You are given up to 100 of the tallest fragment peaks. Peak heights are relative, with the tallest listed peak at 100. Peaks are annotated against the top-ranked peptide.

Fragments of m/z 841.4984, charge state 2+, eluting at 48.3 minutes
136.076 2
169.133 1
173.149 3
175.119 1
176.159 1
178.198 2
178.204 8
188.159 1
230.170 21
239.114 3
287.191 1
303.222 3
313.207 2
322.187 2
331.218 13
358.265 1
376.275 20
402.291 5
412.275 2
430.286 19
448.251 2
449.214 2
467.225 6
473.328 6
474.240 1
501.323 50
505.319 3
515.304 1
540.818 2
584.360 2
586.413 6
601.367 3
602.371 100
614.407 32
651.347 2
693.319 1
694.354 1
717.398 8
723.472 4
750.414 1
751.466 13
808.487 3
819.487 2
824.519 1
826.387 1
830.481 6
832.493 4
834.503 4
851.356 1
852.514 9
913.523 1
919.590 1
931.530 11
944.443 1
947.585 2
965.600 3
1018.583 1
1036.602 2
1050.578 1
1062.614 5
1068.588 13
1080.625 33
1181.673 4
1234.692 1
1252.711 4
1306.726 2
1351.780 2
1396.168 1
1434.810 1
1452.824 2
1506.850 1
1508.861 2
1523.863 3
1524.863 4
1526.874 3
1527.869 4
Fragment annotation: 230.170: tag ion, 239.114: int(HT), 303.222: a1, 322.187: int(AIH), 331.218: b1, 358.265: y1-18, 376.275: y1, 402.291: a2, 412.275: b2-18, 430.286: b2, 467.225: int(HTLD), 473.328: a3, 501.323: b3, 505.319: y2, 540.818: b8(2+), 584.360: y3-18, 586.413: a4, 602.371: y3, 614.407: b4, 717.398: y4, 723.472: a5, 751.466: b5, 824.519: a6, 830.481: y5, 832.493: p-18(2+), 834.503: b6-18, 852.514: b6, 913.523: y6-18, 931.530: y6, 947.585: b7-18, 965.600: b7, 1050.578: y7-18, 1062.614: b8-18, 1068.588: y7, 1080.625: b8, 1181.673: y8, 1234.692: y9-18, 1252.711: y9, 1306.726: b10, 1351.780: y10
Putative peptide: [+229.1629]-TVAIHTLDPEK[+229.1629]
P(correct): 0.99
Mods: a TMT 6/10/11-plex tag on the N-terminus and a TMT 6/10/11-plex tag on K11; Monoisotopic mass: 1680.9816 Da; Precursor mass error: +0.4 ppm; Backbone bonds with an ion: 10 of 10; Protein match: Complement C3 (C3, P01027); Species: Mus musculus; Precursor neutral mass: 1680.982 Da; Residues the ladder does not order: none

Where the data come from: The sample is from Mus musculus. Protease: trypsin. Fragmentation by HCD; spectra measured on Orbitrap Fusion Lumos.